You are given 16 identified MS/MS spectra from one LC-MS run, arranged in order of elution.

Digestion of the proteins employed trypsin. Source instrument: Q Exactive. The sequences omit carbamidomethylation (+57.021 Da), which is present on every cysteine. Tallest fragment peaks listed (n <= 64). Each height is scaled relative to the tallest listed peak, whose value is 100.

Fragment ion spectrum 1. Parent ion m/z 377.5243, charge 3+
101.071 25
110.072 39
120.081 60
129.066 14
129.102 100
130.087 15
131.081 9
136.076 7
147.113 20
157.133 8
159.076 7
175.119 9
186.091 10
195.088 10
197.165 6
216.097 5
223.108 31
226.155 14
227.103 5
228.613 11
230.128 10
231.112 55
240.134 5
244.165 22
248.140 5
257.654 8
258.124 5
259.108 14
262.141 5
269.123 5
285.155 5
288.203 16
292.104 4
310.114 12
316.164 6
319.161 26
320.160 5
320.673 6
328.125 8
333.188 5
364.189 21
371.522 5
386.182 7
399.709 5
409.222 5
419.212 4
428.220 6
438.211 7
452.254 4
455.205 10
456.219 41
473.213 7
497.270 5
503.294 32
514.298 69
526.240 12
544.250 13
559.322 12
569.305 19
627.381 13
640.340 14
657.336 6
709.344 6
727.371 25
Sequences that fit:
* QFGASAIHGDK (prob. 99%)
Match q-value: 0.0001
Identified fragments:
101.071 25 a1
110.072 39 immonium H
120.081 60 immonium F
129.066 14 int. GA
129.102 100 y1-H2O
130.087 15 y1-NH3
131.081 9 int. AS-CO
136.076 7 ?
147.113 20 y1
157.133 8 ?
159.076 7 int. AS
175.119 9 ?
186.091 10 ?
195.088 10 int. HG
197.165 6 ?
216.097 5 int. GAS
223.108 31 ?
226.155 14 ?
227.103 5 ?
228.613 11 y4^2
230.128 10 ?
231.112 55 ?
240.134 5 ?
244.165 22 ?
248.140 5 a2
257.654 8 ?
258.124 5 b2-H2O
259.108 14 b2-NH3
262.141 5 y2
269.123 5 ?
285.155 5 y5^2
288.203 16 ?
292.104 4 ?
310.114 12 int. HGD
316.164 6 ?
319.161 26 y3
320.160 5 ?
320.673 6 y6^2
328.125 8 ?
333.188 5 ?
364.189 21 y7^2
371.522 5 precursor-H2O^3
386.182 7 b4-H2O
399.709 5 y8^2
409.222 5 int. SAIH
419.212 4 y9-H2O^2
428.220 6 y9^2
438.211 7 y4-H2O
452.254 4 ?
455.205 10 ?
456.219 41 y4
473.213 7 b5-H2O
497.270 5 ?
503.294 32 ?
514.298 69 ?
526.240 12 ?
544.250 13 b6-H2O
559.322 12 ?
569.305 19 y5
627.381 13 ?
640.340 14 y6
657.336 6 b7-H2O
709.344 6 ?
727.371 25 y7

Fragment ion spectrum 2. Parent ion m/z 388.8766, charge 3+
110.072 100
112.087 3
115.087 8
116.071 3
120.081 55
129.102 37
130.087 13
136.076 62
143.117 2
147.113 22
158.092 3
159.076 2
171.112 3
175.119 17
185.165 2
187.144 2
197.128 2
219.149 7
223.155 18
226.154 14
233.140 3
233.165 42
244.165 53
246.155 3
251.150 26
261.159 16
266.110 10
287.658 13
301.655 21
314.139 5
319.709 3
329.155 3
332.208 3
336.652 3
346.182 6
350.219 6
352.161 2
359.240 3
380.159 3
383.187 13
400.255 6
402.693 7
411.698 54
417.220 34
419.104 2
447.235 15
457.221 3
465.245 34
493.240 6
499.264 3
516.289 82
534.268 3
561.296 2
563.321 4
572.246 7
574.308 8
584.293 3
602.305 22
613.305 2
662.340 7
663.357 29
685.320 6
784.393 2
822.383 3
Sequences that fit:
* HLVDHYGVPK (prob. 99%)
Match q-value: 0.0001
Identified fragments:
110.072 100 immonium H
112.087 3 ?
115.087 8 ?
116.071 3 ?
120.081 55 ?
129.102 37 y1-H2O
130.087 13 y1-NH3
136.076 62 immonium Y
143.117 2 ?
147.113 22 y1
158.092 3 ?
159.076 2 ?
171.112 3 ?
175.119 17 ?
185.165 2 ?
187.144 2 ?
197.128 2 int. VP
219.149 7 ?
223.155 18 a2
226.154 14 y2-H2O
233.140 3 b2-H2O
233.165 42 ?
244.165 53 y2
246.155 3 ?
251.150 26 b2
261.159 16 ?
266.110 10 ?
287.658 13 ?
301.655 21 b5^2
314.139 5 ?
319.709 3 ?
329.155 3 ?
332.208 3 b3-H2O
336.652 3 ?
346.182 6 ?
350.219 6 b3
352.161 2 int. VDH
359.240 3 ?
380.159 3 ?
383.187 13 b6^2
400.255 6 y4
402.693 7 b7-H2O^2
411.698 54 b7^2
417.220 34 ?
419.104 2 ?
447.235 15 b4-H2O
457.221 3 int. HYGV
465.245 34 b4
493.240 6 ?
499.264 3 ?
516.289 82 ?
534.268 3 ?
561.296 2 ?
563.321 4 y5
572.246 7 ?
574.308 8 a5
584.293 3 b5-H2O
602.305 22 b5
613.305 2 ?
662.340 7 ?
663.357 29 ?
685.320 6 ?
784.393 2 ?
822.383 3 b7

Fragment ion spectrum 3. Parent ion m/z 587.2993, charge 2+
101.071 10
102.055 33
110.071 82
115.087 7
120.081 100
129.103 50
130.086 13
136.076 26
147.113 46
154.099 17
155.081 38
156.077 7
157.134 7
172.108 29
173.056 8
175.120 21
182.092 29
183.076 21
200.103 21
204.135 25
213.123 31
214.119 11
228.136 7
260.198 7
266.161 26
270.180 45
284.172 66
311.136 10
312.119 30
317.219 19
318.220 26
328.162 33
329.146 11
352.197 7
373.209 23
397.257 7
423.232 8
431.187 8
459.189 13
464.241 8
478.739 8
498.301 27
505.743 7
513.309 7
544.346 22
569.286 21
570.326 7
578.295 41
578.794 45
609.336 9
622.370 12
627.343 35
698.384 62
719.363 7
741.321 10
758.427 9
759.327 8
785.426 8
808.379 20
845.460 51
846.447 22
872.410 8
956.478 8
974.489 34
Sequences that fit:
* QAEFAETLHK (prob. 99%)
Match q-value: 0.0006
Identified fragments:
101.071 10 a1
102.055 33 immonium E
110.071 82 immonium H
115.087 7 ?
120.081 100 immonium F
129.103 50 y1-H2O
130.086 13 y1-NH3
136.076 26 ?
147.113 46 y1
154.099 17 ?
155.081 38 ?
156.077 7 ?
157.134 7 ?
172.108 29 a2
173.056 8 ?
175.120 21 ?
182.092 29 b2-H2O
183.076 21 b2-NH3
200.103 21 b2
204.135 25 ?
213.123 31 ?
214.119 11 ?
228.136 7 ?
260.198 7 ?
266.161 26 y2-H2O
270.180 45 ?
284.172 66 y2
311.136 10 b3-H2O
312.119 30 b3-NH3
317.219 19 ?
318.220 26 ?
328.162 33 ?
329.146 11 b3
352.197 7 int. TLH
373.209 23 ?
397.257 7 y3
423.232 8 y7^2
431.187 8 ?
459.189 13 b4-NH3
464.241 8 ?
478.739 8 y8-H2O^2
498.301 27 y4
505.743 7 ?
513.309 7 ?
544.346 22 ?
569.286 21 ?
570.326 7 ?
578.295 41 precursor-H2O^2
578.794 45 precursor-NH3^2
609.336 9 y5-H2O
622.370 12 ?
627.343 35 y5
698.384 62 y6
719.363 7 ?
741.321 10 ?
758.427 9 ?
759.327 8 b7-H2O
785.426 8 ?
808.379 20 ?
845.460 51 y7
846.447 22 ?
872.410 8 b8-H2O
956.478 8 y8-H2O
974.489 34 y8

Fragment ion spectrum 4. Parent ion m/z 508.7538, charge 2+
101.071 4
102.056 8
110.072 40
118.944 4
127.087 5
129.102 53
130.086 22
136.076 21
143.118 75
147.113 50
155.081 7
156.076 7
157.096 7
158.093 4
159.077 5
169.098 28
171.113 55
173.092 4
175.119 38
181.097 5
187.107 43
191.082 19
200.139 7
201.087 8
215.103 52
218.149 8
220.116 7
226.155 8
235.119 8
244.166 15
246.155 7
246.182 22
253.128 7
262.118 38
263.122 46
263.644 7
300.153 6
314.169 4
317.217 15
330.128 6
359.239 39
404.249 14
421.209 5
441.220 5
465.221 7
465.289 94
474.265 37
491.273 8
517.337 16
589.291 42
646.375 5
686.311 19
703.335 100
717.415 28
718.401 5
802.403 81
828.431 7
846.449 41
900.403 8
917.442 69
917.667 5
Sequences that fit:
* VDVNDDLAR (prob. 99%)
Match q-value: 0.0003
Identified fragments:
101.071 4 ?
102.056 8 ?
110.072 40 ?
118.944 4 ?
127.087 5 ?
129.102 53 ?
130.086 22 ?
136.076 21 ?
143.118 75 ?
147.113 50 ?
155.081 7 ?
156.076 7 ?
157.096 7 ?
158.093 4 y1-NH3
159.077 5 ?
169.098 28 ?
171.113 55 ?
173.092 4 ?
175.119 38 y1
181.097 5 ?
187.107 43 a2
191.082 19 ?
200.139 7 ?
201.087 8 ?
215.103 52 b2
218.149 8 ?
220.116 7 ?
226.155 8 ?
235.119 8 ?
244.166 15 ?
246.155 7 y2
246.182 22 ?
253.128 7 ?
262.118 38 ?
263.122 46 ?
263.644 7 ?
300.153 6 int. DLA
314.169 4 b3
317.217 15 ?
330.128 6 ?
359.239 39 y3
404.249 14 ?
421.209 5 ?
441.220 5 ?
465.221 7 ?
465.289 94 ?
474.265 37 y4
491.273 8 ?
517.337 16 ?
589.291 42 y5
646.375 5 ?
686.311 19 y6-NH3
703.335 100 y6
717.415 28 ?
718.401 5 ?
802.403 81 y7
828.431 7 ?
846.449 41 ?
900.403 8 y8-NH3
917.442 69 ?
917.667 5 ?

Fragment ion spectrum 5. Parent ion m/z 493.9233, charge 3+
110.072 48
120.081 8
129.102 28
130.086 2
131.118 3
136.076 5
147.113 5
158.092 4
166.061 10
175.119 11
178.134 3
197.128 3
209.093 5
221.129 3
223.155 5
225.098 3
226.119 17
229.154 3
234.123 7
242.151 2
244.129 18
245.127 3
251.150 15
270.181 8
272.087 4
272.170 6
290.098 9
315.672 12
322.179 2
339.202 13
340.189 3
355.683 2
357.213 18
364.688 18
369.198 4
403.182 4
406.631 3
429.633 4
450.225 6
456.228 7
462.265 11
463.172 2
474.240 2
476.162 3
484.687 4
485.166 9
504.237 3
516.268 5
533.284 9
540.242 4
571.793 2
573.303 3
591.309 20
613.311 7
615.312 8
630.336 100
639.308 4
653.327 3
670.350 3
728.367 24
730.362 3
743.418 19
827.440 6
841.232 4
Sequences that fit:
* LHSSDLVHETVSR (prob. 99%)
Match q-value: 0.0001
Identified fragments:
110.072 48 immonium H
120.081 8 ?
129.102 28 ?
130.086 2 ?
131.118 3 ?
136.076 5 ?
147.113 5 ?
158.092 4 y1-NH3
166.061 10 ?
175.119 11 y1
178.134 3 ?
197.128 3 ?
209.093 5 ?
221.129 3 ?
223.155 5 a2
225.098 3 ?
226.119 17 ?
229.154 3 ?
234.123 7 ?
242.151 2 ?
244.129 18 ?
245.127 3 y2-NH3
251.150 15 b2
270.181 8 ?
272.087 4 int. SSD-H2O
272.170 6 ?
290.098 9 int. SSD
315.672 12 ?
322.179 2 ?
339.202 13 ?
340.189 3 ?
355.683 2 y6-H2O^2
357.213 18 ?
364.688 18 y6^2
369.198 4 ?
403.182 4 int. SSDL
406.631 3 ?
429.633 4 ?
450.225 6 ?
456.228 7 y12^3
462.265 11 y4
463.172 2 ?
474.240 2 ?
476.162 3 ?
484.687 4 ?
485.166 9 ?
504.237 3 ?
516.268 5 ?
533.284 9 ?
540.242 4 b5
571.793 2 y10^2
573.303 3 y5-H2O
591.309 20 y5
613.311 7 ?
615.312 8 y11^2
630.336 100 ?
639.308 4 ?
653.327 3 b6
670.350 3 ?
728.367 24 y6
730.362 3 ?
743.418 19 ?
827.440 6 y7
841.232 4 ?

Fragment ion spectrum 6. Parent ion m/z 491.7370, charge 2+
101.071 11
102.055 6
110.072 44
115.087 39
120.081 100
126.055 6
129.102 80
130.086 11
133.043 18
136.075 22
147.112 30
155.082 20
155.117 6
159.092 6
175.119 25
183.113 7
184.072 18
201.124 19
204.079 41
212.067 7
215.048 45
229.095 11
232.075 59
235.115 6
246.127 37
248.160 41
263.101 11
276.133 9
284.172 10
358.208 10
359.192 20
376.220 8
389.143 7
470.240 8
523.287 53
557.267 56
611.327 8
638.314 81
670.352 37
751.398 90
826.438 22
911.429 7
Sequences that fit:
* ACLDFQTK (prob. 99%)
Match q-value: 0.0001
Identified fragments:
101.071 11 immonium Q
102.055 6 ?
110.072 44 ?
115.087 39 ?
120.081 100 immonium F
126.055 6 ?
129.102 80 y1-H2O
130.086 11 y1-NH3
133.043 18 immonium C(cam)
136.075 22 ?
147.112 30 y1
155.082 20 ?
155.117 6 ?
159.092 6 ?
175.119 25 ?
183.113 7 ?
184.072 18 ?
201.124 19 ?
204.079 41 a2
212.067 7 ?
215.048 45 ?
229.095 11 ?
232.075 59 b2
235.115 6 ?
246.127 37 ?
248.160 41 y2
263.101 11 int. DF
276.133 9 int. FQ
284.172 10 ?
358.208 10 y3-H2O
359.192 20 y3-NH3
376.220 8 y3
389.143 7 ?
470.240 8 ?
523.287 53 y4
557.267 56 ?
611.327 8 ?
638.314 81 y5
670.352 37 ?
751.398 90 y6
826.438 22 ?
911.429 7 y7

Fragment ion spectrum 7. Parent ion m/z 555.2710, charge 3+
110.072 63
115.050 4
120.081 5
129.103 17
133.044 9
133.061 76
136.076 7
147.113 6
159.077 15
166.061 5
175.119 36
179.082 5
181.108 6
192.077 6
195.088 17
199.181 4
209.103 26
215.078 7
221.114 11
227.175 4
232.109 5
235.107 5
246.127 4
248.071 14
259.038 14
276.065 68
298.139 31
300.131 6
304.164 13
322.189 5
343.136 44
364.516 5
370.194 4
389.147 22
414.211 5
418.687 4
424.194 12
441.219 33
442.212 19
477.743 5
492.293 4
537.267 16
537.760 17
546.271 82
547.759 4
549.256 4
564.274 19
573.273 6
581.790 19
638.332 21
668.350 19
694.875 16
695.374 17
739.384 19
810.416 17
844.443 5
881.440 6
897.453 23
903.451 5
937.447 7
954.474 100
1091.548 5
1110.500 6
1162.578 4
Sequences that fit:
* DCLIAHGASANLHER (prob. 99%)
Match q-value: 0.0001
Identified fragments:
110.072 63 immonium H
115.050 4 ?
120.081 5 ?
129.103 17 ?
133.044 9 immonium C(cam)
133.061 76 ?
136.076 7 ?
147.113 6 ?
159.077 15 int. AS
166.061 5 ?
175.119 36 y1
179.082 5 ?
181.108 6 int. AH-CO
192.077 6 ?
195.088 17 int. HG
199.181 4 int. LI-CO
209.103 26 int. AH
215.078 7 ?
221.114 11 y3^2
227.175 4 int. LI
232.109 5 ?
235.107 5 ?
246.127 4 ?
248.071 14 a2
259.038 14 ?
276.065 68 b2
298.139 31 ?
300.131 6 ?
304.164 13 y2
322.189 5 int. IAH
343.136 44 ?
364.516 5 ?
370.194 4 y6^2
389.147 22 b3
414.211 5 ?
418.687 4 ?
424.194 12 y3-NH3
441.219 33 y3
442.212 19 ?
477.743 5 y9^2
492.293 4 ?
537.267 16 y10-H2O^2
537.760 17 y10-NH3^2
546.271 82 y10^2
547.759 4 ?
549.256 4 ?
564.274 19 ?
573.273 6 b5
581.790 19 y11^2
638.332 21 y12^2
668.350 19 y5
694.875 16 y13^2
695.374 17 y13^2 M+1
739.384 19 y6
810.416 17 ?
844.443 5 ?
881.440 6 ?
897.453 23 y8
903.451 5 ?
937.447 7 y9-NH3
954.474 100 y9
1091.548 5 y10
1110.500 6 b11
1162.578 4 y11

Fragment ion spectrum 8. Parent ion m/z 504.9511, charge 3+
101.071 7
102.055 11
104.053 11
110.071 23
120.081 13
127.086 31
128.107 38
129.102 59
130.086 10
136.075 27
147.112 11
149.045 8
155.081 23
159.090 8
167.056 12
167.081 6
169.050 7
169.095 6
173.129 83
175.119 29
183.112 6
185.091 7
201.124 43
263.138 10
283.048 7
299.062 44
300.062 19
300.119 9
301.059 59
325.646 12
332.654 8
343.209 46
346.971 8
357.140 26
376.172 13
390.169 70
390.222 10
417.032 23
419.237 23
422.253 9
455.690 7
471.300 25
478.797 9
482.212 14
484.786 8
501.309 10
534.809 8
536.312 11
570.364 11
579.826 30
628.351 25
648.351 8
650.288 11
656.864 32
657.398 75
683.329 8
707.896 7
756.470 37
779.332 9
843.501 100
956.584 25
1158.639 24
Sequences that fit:
* VTGPSDISVSVKPAR (prob. 99%)
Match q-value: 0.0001; Protein match: Serine protease (SHCRBa_098_M18_F_30, A0A059Q265)
Identified fragments:
101.071 7 ?
102.055 11 ?
104.053 11 ?
110.071 23 ?
120.081 13 ?
127.086 31 int. GP-CO
128.107 38 ?
129.102 59 ?
130.086 10 ?
136.075 27 ?
147.112 11 ?
149.045 8 ?
155.081 23 int. GP
159.090 8 ?
167.056 12 ?
167.081 6 int. PS-H2O
169.050 7 ?
169.095 6 int. PA
173.129 83 a2
175.119 29 y1
183.112 6 b2-H2O
185.091 7 int. PS
201.124 43 b2
263.138 10 ?
283.048 7 ?
299.062 44 ?
300.062 19 ?
300.119 9 int. PSD
301.059 59 ?
325.646 12 ?
332.654 8 ?
343.209 46 y3
346.971 8 ?
357.140 26 int. GPSD
376.172 13 ?
390.169 70 ?
390.222 10 ?
417.032 23 ?
419.237 23 y12^3
422.253 9 y8^2
455.690 7 ?
471.300 25 y4
478.797 9 y9^2
482.212 14 ?
484.786 8 ?
501.309 10 ?
534.809 8 ?
536.312 11 y10^2
570.364 11 y5
579.826 30 y11^2
628.351 25 y12^2
648.351 8 y13-NH3^2
650.288 11 ?
656.864 32 y13^2
657.398 75 y6
683.329 8 ?
707.896 7 ?
756.470 37 y7
779.332 9 ?
843.501 100 y8
956.584 25 y9
1158.639 24 y11

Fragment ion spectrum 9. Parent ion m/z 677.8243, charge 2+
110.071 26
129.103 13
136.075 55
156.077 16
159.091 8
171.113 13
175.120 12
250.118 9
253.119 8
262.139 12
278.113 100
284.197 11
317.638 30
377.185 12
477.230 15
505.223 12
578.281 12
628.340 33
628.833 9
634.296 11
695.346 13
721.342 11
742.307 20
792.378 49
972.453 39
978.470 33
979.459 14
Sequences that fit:
* YNVWASTTNGNK (prob. 90%)
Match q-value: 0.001
Identified fragments:
110.071 26 ?
129.103 13 y1-H2O
136.075 55 immonium Y
156.077 16 ?
159.091 8 immonium W
171.113 13 ?
175.120 12 ?
250.118 9 a2
253.119 8 ?
262.139 12 ?
278.113 100 b2
284.197 11 ?
317.638 30 ?
377.185 12 b3
477.230 15 ?
505.223 12 ?
578.281 12 ?
628.340 33 ?
628.833 9 ?
634.296 11 b5
695.346 13 ?
721.342 11 b6
742.307 20 ?
792.378 49 y8
972.453 39 ?
978.470 33 y9
979.459 14 ?

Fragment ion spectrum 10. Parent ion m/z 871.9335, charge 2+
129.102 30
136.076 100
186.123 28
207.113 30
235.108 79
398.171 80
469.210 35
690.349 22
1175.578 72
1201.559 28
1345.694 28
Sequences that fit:
* AYYAVEEVKENATQK (prob. 90%)
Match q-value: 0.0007
Identified fragments:
129.102 30 y1-H2O
136.076 100 immonium Y
186.123 28 ?
207.113 30 a2
235.108 79 b2
398.171 80 b3
469.210 35 b4
690.349 22 y6
1175.578 72 y10
1201.559 28 ?
1345.694 28 y12

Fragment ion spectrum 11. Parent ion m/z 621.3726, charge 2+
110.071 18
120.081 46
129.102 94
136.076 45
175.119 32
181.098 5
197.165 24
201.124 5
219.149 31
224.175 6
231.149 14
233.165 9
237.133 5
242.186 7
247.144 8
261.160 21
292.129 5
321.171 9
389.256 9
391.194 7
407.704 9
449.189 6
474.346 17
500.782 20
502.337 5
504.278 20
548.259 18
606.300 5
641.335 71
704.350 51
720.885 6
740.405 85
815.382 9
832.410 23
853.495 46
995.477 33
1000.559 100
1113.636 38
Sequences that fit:
* KLFIVHLSER (prob. 99%)
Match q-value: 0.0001
Identified fragments:
110.071 18 immonium H
120.081 46 immonium F
129.102 94 ?
136.076 45 ?
175.119 32 y1
181.098 5 ?
197.165 24 ?
201.124 5 int. LS
219.149 31 ?
224.175 6 b2-H2O
231.149 14 ?
233.165 9 int. LF-CO
237.133 5 int. VH
242.186 7 b2
247.144 8 ?
261.160 21 int. LF
292.129 5 ?
321.171 9 y5^2
389.256 9 b3
391.194 7 y3
407.704 9 ?
449.189 6 ?
474.346 17 a4
500.782 20 y8^2
502.337 5 b4
504.278 20 y4
548.259 18 ?
606.300 5 ?
641.335 71 y5
704.350 51 ?
720.885 6 ?
740.405 85 y6
815.382 9 ?
832.410 23 ?
853.495 46 y7
995.477 33 ?
1000.559 100 y8
1113.636 38 y9

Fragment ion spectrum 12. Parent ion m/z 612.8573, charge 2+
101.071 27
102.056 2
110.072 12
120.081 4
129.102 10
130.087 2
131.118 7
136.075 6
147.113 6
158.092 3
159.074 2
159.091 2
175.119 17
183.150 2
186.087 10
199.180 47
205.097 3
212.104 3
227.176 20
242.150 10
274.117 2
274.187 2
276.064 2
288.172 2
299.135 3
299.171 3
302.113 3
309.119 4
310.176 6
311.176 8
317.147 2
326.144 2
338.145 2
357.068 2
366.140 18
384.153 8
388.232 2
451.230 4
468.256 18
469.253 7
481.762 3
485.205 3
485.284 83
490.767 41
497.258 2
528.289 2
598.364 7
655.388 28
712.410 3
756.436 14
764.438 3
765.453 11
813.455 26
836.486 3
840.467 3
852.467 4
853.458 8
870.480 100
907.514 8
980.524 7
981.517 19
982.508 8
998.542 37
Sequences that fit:
* ILQGGTGIPNVR (prob. 99%)
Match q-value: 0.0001
Identified fragments:
101.071 27 immonium Q
102.056 2 ?
110.072 12 ?
120.081 4 ?
129.102 10 ?
130.087 2 ?
131.118 7 ?
136.075 6 ?
147.113 6 ?
158.092 3 y1-NH3
159.074 2 ?
159.091 2 ?
175.119 17 y1
183.150 2 ?
186.087 10 int. QG
199.180 47 a2
205.097 3 ?
212.104 3 int. PN
227.176 20 b2
242.150 10 int. LQ
274.117 2 ?
274.187 2 y2
276.064 2 ?
288.172 2 ?
299.135 3 ?
299.171 3 int. LQG
302.113 3 ?
309.119 4 ?
310.176 6 ?
311.176 8 ?
317.147 2 ?
326.144 2 ?
338.145 2 ?
357.068 2 ?
366.140 18 ?
384.153 8 ?
388.232 2 y3
451.230 4 ?
468.256 18 y4-NH3
469.253 7 ?
481.762 3 ?
485.205 3 ?
485.284 83 y4
490.767 41 y10-H2O^2
497.258 2 ?
528.289 2 ?
598.364 7 y5
655.388 28 y6
712.410 3 ?
756.436 14 y7
764.438 3 ?
765.453 11 ?
813.455 26 y8
836.486 3 ?
840.467 3 ?
852.467 4 y9-H2O
853.458 8 y9-NH3
870.480 100 y9
907.514 8 ?
980.524 7 y10-H2O
981.517 19 y10-NH3
982.508 8 ?
998.542 37 y10

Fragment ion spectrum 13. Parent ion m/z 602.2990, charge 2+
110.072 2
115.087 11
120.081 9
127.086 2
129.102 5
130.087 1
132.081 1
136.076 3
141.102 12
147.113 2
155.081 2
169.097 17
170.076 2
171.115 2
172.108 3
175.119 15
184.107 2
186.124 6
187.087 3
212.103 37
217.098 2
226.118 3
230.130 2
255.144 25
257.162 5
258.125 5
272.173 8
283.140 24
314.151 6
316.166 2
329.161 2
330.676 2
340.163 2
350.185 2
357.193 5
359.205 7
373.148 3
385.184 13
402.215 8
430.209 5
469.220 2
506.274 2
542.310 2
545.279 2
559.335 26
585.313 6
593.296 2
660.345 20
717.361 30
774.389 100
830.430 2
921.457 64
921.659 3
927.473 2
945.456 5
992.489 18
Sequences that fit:
* GGPAFGGPGFSPR (prob. 99%)
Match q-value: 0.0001
Identified fragments:
110.072 2 ?
115.087 11 ?
120.081 9 immonium F
127.086 2 int. GP-CO
129.102 5 ?
130.087 1 ?
132.081 1 ?
136.076 3 ?
141.102 12 int. PA-CO
147.113 2 ?
155.081 2 int. GP
169.097 17 int. PA
170.076 2 ?
171.115 2 ?
172.108 3 ?
175.119 15 y1
184.107 2 a3
186.124 6 ?
187.087 3 ?
212.103 37 b3
217.098 2 ?
226.118 3 int. GPA
230.130 2 ?
255.144 25 y2-NH3
257.162 5 ?
258.125 5 ?
272.173 8 y2
283.140 24 b4
314.151 6 ?
316.166 2 int. PAF
329.161 2 ?
330.676 2 y6^2
340.163 2 ?
350.185 2 y7-H2O^2
357.193 5 ?
359.205 7 y3
373.148 3 ?
385.184 13 ?
402.215 8 a5
430.209 5 b5
469.220 2 b6-H2O
506.274 2 y4
542.310 2 ?
545.279 2 y11^2
559.335 26 ?
585.313 6 ?
593.296 2 precursor-H2O^2
660.345 20 y6
717.361 30 y7
774.389 100 y8
830.430 2 ?
921.457 64 y9
921.659 3 ?
927.473 2 ?
945.456 5 ?
992.489 18 y10

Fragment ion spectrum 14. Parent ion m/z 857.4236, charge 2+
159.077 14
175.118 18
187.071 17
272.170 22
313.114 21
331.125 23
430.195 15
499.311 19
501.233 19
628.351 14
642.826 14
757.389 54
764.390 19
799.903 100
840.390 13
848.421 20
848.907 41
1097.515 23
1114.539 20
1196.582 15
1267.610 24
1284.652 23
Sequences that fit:
* DASGVAVELDEEARPR (prob. 99%)
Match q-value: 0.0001; Protein match: Phenylalanine ammonia-lyase (SHCRBa_019_F13_F_30, A0A059Q1B2)
Identified fragments:
159.077 14 a2
175.118 18 y1
187.071 17 b2
272.170 22 y2
313.114 21 b4-H2O
331.125 23 b4
430.195 15 b5
499.311 19 y4
501.233 19 b6
628.351 14 y5
642.826 14 y11^2
757.389 54 y6
764.390 19 y14^2
799.903 100 y15^2
840.390 13 ?
848.421 20 precursor-H2O^2
848.907 41 precursor-NH3^2
1097.515 23 y9-NH3
1114.539 20 y9
1196.582 15 y10-NH3
1267.610 24 y11-NH3
1284.652 23 y11

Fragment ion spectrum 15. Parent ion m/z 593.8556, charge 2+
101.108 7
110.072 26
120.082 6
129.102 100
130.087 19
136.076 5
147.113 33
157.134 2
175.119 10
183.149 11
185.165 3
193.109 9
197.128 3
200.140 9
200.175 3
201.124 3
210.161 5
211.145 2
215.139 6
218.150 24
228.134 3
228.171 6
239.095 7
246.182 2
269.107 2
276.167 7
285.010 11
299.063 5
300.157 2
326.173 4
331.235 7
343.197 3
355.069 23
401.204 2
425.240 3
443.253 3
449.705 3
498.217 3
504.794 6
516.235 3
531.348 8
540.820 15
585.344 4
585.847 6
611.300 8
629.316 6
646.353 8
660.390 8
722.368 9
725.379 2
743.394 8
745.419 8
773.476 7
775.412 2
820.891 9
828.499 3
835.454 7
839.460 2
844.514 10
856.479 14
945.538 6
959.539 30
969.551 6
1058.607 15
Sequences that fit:
* KVDAIESLIAK (prob. 99%)
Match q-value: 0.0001
Identified fragments:
101.108 7 a1
110.072 26 ?
120.082 6 ?
129.102 100 y1-H2O
130.087 19 y1-NH3
136.076 5 ?
147.113 33 y1
157.134 2 ?
175.119 10 ?
183.149 11 ?
185.165 3 ?
193.109 9 ?
197.128 3 ?
200.140 9 y2-H2O
200.175 3 a2
201.124 3 y2-NH3
210.161 5 b2-H2O
211.145 2 b2-NH3
215.139 6 ?
218.150 24 y2
228.134 3 ?
228.171 6 b2
239.095 7 ?
246.182 2 ?
269.107 2 ?
276.167 7 ?
285.010 11 ?
299.063 5 ?
300.157 2 int. DAI
326.173 4 b3-NH3
331.235 7 y3
343.197 3 b3
355.069 23 ?
401.204 2 int. AIES
425.240 3 ?
443.253 3 int. IESL
449.705 3 ?
498.217 3 ?
504.794 6 ?
516.235 3 ?
531.348 8 y5
540.820 15 ?
585.344 4 precursor-NH3^2
585.847 6 ?
611.300 8 ?
629.316 6 ?
646.353 8 ?
660.390 8 y6
722.368 9 ?
725.379 2 b7-H2O
743.394 8 b7
745.419 8 ?
773.476 7 y7
775.412 2 ?
820.891 9 ?
828.499 3 ?
835.454 7 ?
839.460 2 ?
844.514 10 y8
856.479 14 b8
945.538 6 ?
959.539 30 y9
969.551 6 b9
1058.607 15 y10

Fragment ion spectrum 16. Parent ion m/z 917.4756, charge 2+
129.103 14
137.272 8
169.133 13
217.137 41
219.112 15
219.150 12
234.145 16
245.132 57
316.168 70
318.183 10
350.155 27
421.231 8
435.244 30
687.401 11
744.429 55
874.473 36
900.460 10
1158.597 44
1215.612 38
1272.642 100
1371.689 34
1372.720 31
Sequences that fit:
* IMAFVGGPSTEGPGSIVSK (prob. 99%)
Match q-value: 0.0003
Identified fragments:
129.103 14 y1-H2O
137.272 8 ?
169.133 13 ?
217.137 41 a2
219.112 15 int. AF
219.150 12 ?
234.145 16 y2
245.132 57 b2
316.168 70 b3
318.183 10 int. AFV
350.155 27 int. MAF
421.231 8 ?
435.244 30 ?
687.401 11 y7
744.429 55 y8
874.473 36 ?
900.460 10 ?
1158.597 44 y12
1215.612 38 y13
1272.642 100 y14
1371.689 34 ?
1372.720 31 ?